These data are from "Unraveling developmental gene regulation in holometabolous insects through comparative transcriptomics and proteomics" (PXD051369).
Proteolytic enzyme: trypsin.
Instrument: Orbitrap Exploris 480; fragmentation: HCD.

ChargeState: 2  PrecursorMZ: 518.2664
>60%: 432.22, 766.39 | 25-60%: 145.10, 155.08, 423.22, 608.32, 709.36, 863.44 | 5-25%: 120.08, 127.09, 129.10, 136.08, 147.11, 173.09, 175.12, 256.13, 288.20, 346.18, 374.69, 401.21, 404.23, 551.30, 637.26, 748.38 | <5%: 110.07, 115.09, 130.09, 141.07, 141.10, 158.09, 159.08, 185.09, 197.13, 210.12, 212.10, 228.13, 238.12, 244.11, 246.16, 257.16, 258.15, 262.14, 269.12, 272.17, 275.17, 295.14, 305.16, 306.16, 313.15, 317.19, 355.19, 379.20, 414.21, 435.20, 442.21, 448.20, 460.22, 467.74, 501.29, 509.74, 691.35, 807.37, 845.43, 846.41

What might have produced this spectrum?
TAPGTGFSAAR
Estimated probability: 99%

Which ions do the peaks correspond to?
175.12 = y1; 246.16 = y2; 317.19 = y3; 404.23 = y4; 551.30 = y5; 608.32 = y6; 709.36 = y7; 355.19 = y7^2+; 766.39 = y8; 863.44 = y9; 432.22 = y9^2+; 467.74 = y10^2+; 173.09 = b2; 158.09 = y1-NH3; 691.35 = y7-H2O; 346.18 = y7-H2O^2+; 748.38 = y8-H2O; 374.69 = y8-H2O^2+; 845.43 = y9-H2O; 846.41 = y9-NH3; 423.22 = y9-H2O^2+; 155.08 = b2-H2O; 145.10 = a2; 141.07 = int(GT-H2O); 159.08 = int(GT); 238.12 = int(PGT-H2O); 256.13 = int(PGT); 313.15 = int(PGTG); 460.22 = int(PGTGF); 120.08 = F immonium

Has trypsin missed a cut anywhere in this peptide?
None.